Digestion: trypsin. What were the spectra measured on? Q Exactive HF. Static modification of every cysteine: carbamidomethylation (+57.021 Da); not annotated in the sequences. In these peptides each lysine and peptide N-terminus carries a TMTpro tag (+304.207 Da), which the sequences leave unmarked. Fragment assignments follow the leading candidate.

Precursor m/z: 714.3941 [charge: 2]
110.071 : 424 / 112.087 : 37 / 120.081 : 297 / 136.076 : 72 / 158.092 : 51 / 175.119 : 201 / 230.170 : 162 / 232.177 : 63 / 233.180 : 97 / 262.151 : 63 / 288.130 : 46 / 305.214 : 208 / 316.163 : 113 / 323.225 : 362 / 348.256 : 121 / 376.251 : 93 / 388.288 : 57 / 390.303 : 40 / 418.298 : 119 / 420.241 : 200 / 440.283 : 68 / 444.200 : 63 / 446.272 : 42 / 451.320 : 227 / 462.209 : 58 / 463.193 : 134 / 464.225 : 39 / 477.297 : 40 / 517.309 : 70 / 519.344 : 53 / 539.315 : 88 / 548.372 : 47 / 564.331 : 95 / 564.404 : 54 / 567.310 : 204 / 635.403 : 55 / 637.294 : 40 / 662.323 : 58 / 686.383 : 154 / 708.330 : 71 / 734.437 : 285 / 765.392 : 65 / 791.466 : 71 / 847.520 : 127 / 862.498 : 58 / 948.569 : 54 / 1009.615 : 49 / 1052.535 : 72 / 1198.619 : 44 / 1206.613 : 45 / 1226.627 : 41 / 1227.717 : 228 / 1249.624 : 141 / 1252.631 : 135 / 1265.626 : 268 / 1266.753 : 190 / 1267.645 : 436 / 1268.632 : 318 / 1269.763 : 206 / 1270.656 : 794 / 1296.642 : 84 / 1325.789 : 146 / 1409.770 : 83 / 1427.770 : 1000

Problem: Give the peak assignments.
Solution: 175.119 = y1; 262.151 = y2; 765.392 = y6; 1052.535 = y9; 376.251 = b1; 477.297 = b2; 564.331 = b3; 734.437 = b5; 847.520 = b6; 948.569 = b7; 158.092 = y1-NH3; 462.209 = y3-H2O; 463.193 = y3-NH3; 348.256 = a1; 112.087 = immonium R-NH3; 305.214 = tag ion

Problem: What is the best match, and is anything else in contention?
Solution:
* ATSVALTW[+31.9898]SR (90%)

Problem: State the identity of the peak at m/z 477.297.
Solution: Ion b2 is the peak at m/z 477.297: the first 2 residues (AT), charge 1+.

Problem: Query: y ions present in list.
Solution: y1, y2, y6 and y9.

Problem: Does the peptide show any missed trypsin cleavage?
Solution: It has none.

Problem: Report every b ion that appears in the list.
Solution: b1, b2, b3, b5, b6 and b7.